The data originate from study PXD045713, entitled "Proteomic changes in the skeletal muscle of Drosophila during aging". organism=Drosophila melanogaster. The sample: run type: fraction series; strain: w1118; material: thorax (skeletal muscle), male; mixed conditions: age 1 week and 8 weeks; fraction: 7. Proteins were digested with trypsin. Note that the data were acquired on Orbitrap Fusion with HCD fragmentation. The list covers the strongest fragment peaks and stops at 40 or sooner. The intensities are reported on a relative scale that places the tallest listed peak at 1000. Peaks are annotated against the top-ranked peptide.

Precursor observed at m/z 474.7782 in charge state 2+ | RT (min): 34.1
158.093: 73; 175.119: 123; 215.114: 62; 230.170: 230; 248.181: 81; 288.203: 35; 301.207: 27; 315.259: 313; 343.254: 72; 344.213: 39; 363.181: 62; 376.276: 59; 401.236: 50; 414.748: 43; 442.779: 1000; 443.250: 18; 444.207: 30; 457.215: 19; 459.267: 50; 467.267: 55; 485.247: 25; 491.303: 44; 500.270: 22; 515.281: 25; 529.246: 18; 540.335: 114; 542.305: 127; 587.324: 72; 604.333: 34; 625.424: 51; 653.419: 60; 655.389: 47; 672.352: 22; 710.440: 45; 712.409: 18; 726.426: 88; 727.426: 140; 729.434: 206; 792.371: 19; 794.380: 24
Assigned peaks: y1-NH3 at 158.093; y1 at 175.119; y2-NH3 at 215.114; intact tag at 230.170; a1 at 315.259; b1 at 343.254; precursor-CH4SO 2+ at 442.779; y5 at 459.267; b4-CH4SO at 540.335; y6-CH4SO at 542.305; b4 at 604.333; b5-CH4SO at 653.419; b6-CH4SO at 710.440
Top hit: [+229.1629]-IM[+15.9949]GGLGR
Probability correct: 0.99
Next best: nothing close
Modified residues: a TMT 6/10/11-plex tag on the N-terminus and oxidation on M2 | Mass error: -0.7 ppm | Intensity explained: 63% | Bond coverage: 4 of 6 | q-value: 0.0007 | Observed mass: 947.542 Da | Residues the ladder does not order: L5-G6